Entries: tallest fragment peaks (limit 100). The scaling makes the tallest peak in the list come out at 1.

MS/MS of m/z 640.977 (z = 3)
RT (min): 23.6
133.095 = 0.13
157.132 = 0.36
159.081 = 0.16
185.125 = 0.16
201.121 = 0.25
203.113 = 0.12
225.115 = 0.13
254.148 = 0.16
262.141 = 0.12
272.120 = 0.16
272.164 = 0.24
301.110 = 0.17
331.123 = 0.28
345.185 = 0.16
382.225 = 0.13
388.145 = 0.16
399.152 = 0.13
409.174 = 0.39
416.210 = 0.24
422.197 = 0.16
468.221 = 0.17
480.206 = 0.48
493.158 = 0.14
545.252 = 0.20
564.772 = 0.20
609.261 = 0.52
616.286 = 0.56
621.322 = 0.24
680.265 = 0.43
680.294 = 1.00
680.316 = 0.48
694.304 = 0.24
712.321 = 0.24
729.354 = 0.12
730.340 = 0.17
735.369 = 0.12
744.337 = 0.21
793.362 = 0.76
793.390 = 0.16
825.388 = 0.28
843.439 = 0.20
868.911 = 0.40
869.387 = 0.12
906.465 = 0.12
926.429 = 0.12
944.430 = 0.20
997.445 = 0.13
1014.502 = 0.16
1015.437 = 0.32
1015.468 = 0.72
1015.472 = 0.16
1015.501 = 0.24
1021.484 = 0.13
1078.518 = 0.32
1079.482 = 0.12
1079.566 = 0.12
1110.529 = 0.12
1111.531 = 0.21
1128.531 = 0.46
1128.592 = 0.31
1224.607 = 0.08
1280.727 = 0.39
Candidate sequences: {"AISAGDQSIGDLIAEAM(+15.99)DK": "99%"}
Modifications: oxidation on M17 | Elemental formula: C79H133N21O32S | Backbone bonds with an ion: 12 of 18 | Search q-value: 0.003 | Observed mass: 1919.909 Da | Order not shown by the fragments: A1-I2, A4-S8, D18-K19
Labelled peaks:
m/z 157.132: a2
m/z 185.125: b2
m/z 254.148: b3-H2O
m/z 262.141: y2
m/z 272.164: b3
m/z 331.123: int DQS
m/z 388.145: int GDQS
m/z 409.174: y3
m/z 480.206: y4
m/z 609.261: y5
m/z 680.294: y6
m/z 712.321: b8-H2O
m/z 730.340: b8
m/z 793.362: y7
m/z 793.390: y16-CH4SO^2
m/z 825.388: y16^2
m/z 868.911: y17^2
m/z 906.465: y8
m/z 997.445: b11-H2O
m/z 1015.468: b11
m/z 1021.484: y9
m/z 1078.518: y10
m/z 1110.529: b12-H2O
m/z 1111.531: b12-NH3
m/z 1128.531: b12
m/z 1224.607: b13-NH3

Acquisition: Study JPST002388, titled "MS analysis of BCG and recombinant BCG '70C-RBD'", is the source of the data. Proteolysis was carried out with trypsin. Instrument = TripleTOF 5600.